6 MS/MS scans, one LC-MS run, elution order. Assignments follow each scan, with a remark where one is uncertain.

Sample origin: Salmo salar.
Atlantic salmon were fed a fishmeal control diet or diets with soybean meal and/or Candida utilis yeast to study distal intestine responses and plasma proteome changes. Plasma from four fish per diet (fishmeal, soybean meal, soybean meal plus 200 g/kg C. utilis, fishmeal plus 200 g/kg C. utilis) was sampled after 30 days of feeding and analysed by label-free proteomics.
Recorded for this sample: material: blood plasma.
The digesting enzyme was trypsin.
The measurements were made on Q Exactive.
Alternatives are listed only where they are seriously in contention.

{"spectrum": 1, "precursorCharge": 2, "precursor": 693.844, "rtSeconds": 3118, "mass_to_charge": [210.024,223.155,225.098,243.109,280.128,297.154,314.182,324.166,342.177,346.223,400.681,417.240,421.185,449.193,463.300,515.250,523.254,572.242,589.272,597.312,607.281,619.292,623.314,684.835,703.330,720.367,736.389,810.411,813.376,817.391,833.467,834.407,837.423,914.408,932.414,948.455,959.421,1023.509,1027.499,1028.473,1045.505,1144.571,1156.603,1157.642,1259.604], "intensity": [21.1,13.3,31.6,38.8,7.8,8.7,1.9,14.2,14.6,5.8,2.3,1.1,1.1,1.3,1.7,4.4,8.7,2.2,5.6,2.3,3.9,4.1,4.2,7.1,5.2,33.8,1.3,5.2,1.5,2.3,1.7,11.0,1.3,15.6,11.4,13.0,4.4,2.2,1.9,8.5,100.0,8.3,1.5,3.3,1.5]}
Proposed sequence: no peptide assigned
Precursor neutral mass: 1385.673 Da

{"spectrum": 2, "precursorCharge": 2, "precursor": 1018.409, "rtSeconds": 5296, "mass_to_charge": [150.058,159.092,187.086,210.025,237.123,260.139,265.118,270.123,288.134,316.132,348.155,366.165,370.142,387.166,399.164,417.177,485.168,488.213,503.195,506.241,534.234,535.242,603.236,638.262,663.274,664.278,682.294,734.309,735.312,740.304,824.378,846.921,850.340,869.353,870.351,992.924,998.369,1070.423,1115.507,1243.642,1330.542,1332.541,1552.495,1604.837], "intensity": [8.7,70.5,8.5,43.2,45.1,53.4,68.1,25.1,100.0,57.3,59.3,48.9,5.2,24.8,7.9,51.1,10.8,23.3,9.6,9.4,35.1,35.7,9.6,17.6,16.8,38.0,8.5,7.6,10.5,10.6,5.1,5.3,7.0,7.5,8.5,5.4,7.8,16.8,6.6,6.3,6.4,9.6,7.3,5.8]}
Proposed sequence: no reliable match
Precursor neutral mass: 2034.803 Da

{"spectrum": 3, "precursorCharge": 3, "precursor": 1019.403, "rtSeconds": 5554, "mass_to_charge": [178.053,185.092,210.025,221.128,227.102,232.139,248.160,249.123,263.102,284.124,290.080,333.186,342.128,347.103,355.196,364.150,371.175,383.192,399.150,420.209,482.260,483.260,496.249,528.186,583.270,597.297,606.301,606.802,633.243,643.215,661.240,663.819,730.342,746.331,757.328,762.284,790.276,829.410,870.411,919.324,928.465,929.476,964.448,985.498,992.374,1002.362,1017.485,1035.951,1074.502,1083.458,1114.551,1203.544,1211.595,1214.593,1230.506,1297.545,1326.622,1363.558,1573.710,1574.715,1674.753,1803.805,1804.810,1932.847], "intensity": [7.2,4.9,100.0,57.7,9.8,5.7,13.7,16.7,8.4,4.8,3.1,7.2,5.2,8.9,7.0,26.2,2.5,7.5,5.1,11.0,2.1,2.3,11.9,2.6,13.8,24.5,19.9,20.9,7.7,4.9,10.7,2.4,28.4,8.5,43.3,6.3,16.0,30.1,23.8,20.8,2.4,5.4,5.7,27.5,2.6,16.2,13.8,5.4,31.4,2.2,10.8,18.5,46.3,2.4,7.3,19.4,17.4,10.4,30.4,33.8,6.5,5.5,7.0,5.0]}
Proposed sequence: unknown
Precursor neutral mass: 3055.187 Da

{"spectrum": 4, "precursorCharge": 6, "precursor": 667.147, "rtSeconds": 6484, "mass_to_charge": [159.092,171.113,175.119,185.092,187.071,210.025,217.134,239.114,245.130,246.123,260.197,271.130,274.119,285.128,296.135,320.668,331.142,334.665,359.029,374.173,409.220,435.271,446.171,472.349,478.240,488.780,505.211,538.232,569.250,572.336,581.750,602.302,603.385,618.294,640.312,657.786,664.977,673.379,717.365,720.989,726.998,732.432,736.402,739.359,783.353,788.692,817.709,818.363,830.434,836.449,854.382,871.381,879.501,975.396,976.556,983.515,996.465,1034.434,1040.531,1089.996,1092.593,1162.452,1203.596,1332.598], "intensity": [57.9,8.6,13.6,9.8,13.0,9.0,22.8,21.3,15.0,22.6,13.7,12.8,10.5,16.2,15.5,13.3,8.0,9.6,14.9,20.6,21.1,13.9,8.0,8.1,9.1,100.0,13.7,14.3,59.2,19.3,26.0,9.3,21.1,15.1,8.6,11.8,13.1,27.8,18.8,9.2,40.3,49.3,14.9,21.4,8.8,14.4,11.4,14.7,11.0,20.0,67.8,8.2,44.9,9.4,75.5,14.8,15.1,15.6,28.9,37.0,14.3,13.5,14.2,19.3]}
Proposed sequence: unassigned
Precursor neutral mass: 3996.838 Da

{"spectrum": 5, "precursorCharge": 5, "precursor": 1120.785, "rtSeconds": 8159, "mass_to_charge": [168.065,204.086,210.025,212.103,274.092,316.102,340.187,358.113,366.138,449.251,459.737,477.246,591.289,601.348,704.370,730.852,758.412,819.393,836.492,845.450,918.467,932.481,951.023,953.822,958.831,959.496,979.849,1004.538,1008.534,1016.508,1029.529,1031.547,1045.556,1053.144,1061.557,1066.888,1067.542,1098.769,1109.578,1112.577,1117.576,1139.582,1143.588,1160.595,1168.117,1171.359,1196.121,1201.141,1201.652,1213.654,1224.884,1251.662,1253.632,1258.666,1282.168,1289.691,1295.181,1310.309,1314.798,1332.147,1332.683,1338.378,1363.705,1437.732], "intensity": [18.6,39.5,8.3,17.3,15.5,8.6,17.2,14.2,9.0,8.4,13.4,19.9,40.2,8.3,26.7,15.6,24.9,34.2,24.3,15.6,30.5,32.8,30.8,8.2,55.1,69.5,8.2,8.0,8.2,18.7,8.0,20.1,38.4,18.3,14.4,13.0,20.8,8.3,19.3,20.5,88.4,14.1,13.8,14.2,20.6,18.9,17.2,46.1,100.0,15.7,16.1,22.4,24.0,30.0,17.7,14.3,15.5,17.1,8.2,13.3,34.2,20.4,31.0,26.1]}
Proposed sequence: unknown
Precursor neutral mass: 5598.889 Da

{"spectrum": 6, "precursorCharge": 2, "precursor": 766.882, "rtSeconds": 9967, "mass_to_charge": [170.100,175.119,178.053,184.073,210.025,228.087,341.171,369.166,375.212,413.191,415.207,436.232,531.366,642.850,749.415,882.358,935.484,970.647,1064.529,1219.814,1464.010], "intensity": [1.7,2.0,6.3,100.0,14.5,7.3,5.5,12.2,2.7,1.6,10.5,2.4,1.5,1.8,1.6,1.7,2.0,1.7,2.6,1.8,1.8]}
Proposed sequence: not identified
Precursor neutral mass: 1531.749 Da